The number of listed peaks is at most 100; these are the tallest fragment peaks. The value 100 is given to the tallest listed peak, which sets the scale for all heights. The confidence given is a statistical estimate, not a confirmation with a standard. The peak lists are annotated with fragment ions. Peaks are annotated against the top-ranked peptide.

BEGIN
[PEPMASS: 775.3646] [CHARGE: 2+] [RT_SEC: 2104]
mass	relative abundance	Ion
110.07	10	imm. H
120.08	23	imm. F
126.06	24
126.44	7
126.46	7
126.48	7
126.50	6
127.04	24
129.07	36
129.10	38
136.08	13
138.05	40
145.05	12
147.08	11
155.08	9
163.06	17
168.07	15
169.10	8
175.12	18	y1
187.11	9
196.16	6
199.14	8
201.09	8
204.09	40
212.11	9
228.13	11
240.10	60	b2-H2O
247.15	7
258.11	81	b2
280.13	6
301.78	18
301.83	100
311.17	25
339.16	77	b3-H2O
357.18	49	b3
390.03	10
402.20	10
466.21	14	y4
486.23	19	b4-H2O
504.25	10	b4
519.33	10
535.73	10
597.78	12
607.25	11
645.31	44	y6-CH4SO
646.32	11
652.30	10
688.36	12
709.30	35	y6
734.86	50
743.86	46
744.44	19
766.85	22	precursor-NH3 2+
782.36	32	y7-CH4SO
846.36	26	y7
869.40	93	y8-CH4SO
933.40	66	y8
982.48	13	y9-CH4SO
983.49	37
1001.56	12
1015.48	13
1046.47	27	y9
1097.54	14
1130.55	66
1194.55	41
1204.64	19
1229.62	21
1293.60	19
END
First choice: EQVFISHGWGSM[+15.9949]R
Confidence: very strong
Mass error: +0.2 ppm
Share of listed intensity explained: 42%
Measured neutral mass: 1548.715 Da
Stretches of unproven order: E1-Q2, G8-W9, G10-M12

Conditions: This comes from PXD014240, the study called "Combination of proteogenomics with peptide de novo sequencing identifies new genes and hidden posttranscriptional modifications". This sample is of Sordaria macrospora origin. Conditions of this sample: strain: R19027 (wild type); genotype: wild type; genome: PRJNA391581; material: mycelium; time: 7 days; medium: BMM liquid medium; method: trypsin digestion, pH 8. Protease used: trypsin.